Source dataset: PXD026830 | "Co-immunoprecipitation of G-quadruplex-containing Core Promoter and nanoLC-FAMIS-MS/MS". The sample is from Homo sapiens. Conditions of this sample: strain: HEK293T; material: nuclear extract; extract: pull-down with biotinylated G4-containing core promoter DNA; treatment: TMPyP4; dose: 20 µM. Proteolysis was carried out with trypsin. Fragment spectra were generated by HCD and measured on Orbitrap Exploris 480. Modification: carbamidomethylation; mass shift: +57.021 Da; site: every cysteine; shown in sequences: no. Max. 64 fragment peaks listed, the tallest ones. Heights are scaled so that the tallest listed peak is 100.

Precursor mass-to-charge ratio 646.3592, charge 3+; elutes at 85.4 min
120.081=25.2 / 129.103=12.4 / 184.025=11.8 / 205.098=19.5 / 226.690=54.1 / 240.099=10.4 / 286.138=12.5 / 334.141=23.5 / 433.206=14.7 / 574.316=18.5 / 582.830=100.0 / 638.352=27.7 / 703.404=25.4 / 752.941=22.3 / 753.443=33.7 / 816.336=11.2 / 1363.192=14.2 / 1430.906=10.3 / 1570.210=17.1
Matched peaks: 120.081 is F immonium; 205.098 is b2; 334.141 is b3; 433.206 is b4; 574.316 is y10-NH3++; 582.830 is y10++; 638.352 is y11-NH3++; 703.404 is y12++; 752.941 is y13++; 753.443 is y13++ M+1
Call: FGEVVLQPPELTARPQR
Match confidence: 0.90
Could also be: none close
PTMs: none
Elemental formula: C87H141N25O25
Error: +1.4 ppm
Backbone bonds with an ion: 5 of 16
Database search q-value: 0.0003
Organism: Homo sapiens
Observed mass: 1936.056 Da
Residues the ladder does not order: F1-G2, L6-Q7, P8-R17